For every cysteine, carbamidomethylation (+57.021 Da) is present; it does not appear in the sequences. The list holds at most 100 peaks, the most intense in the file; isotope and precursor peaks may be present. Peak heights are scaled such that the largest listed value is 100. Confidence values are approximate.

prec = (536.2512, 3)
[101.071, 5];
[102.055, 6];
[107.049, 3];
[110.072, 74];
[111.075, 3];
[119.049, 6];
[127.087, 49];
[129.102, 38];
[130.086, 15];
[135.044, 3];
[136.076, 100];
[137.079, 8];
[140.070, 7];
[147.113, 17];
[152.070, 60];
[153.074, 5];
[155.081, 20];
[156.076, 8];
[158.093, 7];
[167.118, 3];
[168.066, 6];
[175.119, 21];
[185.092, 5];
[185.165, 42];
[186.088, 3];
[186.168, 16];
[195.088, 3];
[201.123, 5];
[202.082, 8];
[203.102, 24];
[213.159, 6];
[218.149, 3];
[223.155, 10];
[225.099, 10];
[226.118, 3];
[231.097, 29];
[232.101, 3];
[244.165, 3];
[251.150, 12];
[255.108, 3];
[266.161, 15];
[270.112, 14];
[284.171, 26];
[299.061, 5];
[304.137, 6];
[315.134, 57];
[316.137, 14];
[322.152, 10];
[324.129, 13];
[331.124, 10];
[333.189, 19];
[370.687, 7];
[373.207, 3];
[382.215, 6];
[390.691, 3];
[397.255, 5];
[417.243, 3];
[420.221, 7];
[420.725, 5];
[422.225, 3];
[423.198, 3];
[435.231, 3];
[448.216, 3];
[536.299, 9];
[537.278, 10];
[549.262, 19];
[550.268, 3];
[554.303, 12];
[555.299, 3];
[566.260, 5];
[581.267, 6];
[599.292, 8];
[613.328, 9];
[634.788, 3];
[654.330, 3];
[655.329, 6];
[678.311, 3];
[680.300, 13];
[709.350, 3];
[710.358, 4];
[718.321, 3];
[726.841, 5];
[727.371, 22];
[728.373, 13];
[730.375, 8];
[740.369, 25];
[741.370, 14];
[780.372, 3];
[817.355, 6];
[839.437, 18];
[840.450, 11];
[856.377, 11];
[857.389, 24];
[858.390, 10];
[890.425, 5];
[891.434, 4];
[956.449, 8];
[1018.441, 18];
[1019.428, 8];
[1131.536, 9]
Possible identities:
#1 GPPSHISNHMTDASR (0.99)
Molecular formula: C65H103N23O23S
Theoretical neutral mass: 1605.7318 Da
Matched intensity: 24%
Backbone bonds with an ion: 11 of 14
Protein: Uncharacterized protein (NCU00420, U9WH02)
Protein's organism: Neurospora crassa
Neutral mass: 1605.732 Da
Marked peaks:
- 175.119: y1
- 333.189: y3
- 448.216: y4
- 549.262: y5
- 680.300: y6
- 817.355: y7
- 1018.441: y9
- 1131.536: y10
- 566.260: y10(2+)
- 634.788: y11(2+)
- 678.311: y12(2+)
- 726.841: y13(2+)
- 155.081: b2
- 158.093: y1-NH3
- 718.321: y13-NH3(2+)
- 127.087: a2
- 322.152: internal PSH
- 110.072: imm(H)
- 111.075: imm(H) isotope
- 550.268: y5 isotope

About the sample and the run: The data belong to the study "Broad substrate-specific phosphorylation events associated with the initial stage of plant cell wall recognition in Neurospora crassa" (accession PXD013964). Derived from Neurospora crassa. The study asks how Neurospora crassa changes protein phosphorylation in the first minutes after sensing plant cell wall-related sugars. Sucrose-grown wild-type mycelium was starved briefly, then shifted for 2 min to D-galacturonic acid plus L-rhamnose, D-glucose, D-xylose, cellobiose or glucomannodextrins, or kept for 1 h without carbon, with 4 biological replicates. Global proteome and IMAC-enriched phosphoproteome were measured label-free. Sample details: strain: FGSC 2489; genotype: wild type; medium: Vogel's salts, pre-grown on 2% sucrose; treatment: glucomannodextrins; dose: 2 mM; time: 2 minute. The sample was digested using trypsin. The experiment used Q Exactive as its mass spectrometer.